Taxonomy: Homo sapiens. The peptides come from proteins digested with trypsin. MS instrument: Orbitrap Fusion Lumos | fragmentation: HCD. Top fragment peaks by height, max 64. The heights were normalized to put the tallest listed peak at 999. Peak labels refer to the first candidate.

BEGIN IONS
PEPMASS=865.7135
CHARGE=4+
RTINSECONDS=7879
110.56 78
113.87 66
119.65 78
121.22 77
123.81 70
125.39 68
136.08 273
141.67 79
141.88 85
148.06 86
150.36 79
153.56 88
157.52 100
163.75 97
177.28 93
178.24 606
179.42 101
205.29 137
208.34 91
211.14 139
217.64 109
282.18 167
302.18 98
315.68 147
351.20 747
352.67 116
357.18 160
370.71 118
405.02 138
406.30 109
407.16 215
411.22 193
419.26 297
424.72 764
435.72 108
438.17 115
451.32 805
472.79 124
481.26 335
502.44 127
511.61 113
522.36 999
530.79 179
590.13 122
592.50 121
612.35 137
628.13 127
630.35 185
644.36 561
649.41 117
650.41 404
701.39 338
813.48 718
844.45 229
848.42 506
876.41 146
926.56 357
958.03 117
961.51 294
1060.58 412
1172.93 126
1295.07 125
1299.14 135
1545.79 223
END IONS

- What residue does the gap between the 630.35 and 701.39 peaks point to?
  The difference is 71.04, which corresponds to alanine (A), residue mass 71.04.

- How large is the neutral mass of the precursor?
  3458.825 Da [(m/z − 1.00728) × 4].

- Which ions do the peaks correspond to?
  m/z 136.08: imm. Y
m/z 211.14: internal PL
m/z 282.18: internal PLA
m/z 357.18: internal NLE
m/z 407.16: internal YQD
m/z 411.22: internal EPLA
m/z 419.26: b1
m/z 451.32: y1
m/z 522.36: y2
m/z 630.35: b3
m/z 650.41: y3
m/z 701.39: b4
m/z 813.48: y4
m/z 844.45: y12-NH3++
m/z 848.42: b5
m/z 926.56: y5
m/z 958.03: y14++
m/z 961.51: b6
m/z 1060.58: b7
m/z 1545.79: b11

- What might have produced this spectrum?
  (+304.21)-NPNAM(+15.99)LVNLEEPLASTYQDILYQAK(+304.21) (very strong)

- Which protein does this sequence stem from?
  Ras GTPase-activating-like protein IQGAP1 (IQGAP1, P46940), residues 242 to 266.